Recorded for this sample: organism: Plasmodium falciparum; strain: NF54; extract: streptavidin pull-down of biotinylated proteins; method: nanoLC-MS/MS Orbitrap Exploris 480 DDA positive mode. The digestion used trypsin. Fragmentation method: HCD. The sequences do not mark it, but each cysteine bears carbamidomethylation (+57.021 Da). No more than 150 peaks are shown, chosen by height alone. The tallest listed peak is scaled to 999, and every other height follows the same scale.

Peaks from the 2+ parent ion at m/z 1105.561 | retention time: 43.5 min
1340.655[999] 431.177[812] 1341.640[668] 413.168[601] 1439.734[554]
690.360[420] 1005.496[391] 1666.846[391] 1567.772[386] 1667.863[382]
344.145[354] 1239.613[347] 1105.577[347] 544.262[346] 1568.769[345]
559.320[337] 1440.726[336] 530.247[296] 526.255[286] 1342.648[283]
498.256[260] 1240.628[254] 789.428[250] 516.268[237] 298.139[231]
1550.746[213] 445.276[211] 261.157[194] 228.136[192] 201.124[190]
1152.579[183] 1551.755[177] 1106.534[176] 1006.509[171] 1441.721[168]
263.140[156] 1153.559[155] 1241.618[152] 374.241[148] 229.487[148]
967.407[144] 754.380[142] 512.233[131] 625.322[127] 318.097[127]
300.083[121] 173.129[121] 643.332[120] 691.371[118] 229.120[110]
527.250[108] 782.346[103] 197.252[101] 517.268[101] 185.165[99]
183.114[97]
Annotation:
y12	1340.655
b4	431.177
b4-H2O	413.168
y13	1439.734
y6	690.360
y9	1005.496
y15	1666.846
y14	1567.772
y15 isotope	1667.863
b3	344.145
y11	1239.613
b5	544.262
y14 isotope	1568.769
y5	559.320
y13 isotope	1440.726
b5-H2O	526.255
y7	789.428
a5	516.268
y14-NH3	1550.746
y4	445.276
y2	261.157
int VQ	228.136
a2	201.124
y10	1152.579
y14-NH3 isotope	1551.755
y13 2nd isotope	1441.721
y3	374.241
b6-H2O	625.322
b6	643.332
b2	229.120
a5 isotope	517.268
Leading candidate: LDDSIVQVTSFSEVMNALNK 99%
PTMs: none; Molecular formula: C95H156N24O34S; Intensity explained: 68%; Measured neutral mass: 2209.107 Da; Residues the ladder does not order: L1-D2, S12-E13, N19-K20